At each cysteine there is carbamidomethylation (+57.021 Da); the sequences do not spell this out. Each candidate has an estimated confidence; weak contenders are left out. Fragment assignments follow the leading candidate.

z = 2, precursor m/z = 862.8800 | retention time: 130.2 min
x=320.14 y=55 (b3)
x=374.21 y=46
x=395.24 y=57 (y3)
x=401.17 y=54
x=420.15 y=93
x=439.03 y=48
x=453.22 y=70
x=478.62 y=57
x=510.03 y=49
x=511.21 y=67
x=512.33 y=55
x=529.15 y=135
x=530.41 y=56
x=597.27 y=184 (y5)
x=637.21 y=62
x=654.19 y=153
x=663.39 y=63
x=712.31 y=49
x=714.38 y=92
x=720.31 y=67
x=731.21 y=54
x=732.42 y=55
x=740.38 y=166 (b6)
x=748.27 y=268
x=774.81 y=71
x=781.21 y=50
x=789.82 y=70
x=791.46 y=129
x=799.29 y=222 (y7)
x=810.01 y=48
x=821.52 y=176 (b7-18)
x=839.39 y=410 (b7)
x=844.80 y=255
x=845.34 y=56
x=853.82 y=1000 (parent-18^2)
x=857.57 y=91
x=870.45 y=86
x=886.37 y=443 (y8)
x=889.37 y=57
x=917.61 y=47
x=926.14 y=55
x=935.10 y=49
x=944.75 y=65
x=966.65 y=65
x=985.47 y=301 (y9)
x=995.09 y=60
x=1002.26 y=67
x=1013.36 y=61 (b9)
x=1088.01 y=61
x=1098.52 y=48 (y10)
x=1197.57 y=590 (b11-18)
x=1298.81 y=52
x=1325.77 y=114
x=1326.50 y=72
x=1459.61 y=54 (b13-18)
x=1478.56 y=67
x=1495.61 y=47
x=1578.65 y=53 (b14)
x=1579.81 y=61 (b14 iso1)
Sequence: FDGFCIVSSDSDFTK 99%
Formula: C76H109N17O27S | Precursor error: +3.2 ppm | Share of listed intensity explained: 54% | Bond coverage: 9 of 14 | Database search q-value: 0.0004 | Species: Desulfococcus multivorans | Stretches of unproven order: F1-G3, F4-C5, S11-D12, F13-T14

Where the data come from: The sample was taken from Desulfococcus multivorans DSM 2059. Recorded for this sample: strain: 1be1 (DSM 2059); material: cells; extract: whole-cell lysate, tryptic digest (soluble proteins, shotgun). Proteins were proteolysed with trypsin. Spectra from Bruker Daltonics amaZon series. MS2 resolution: low (0.5 m/z tolerance).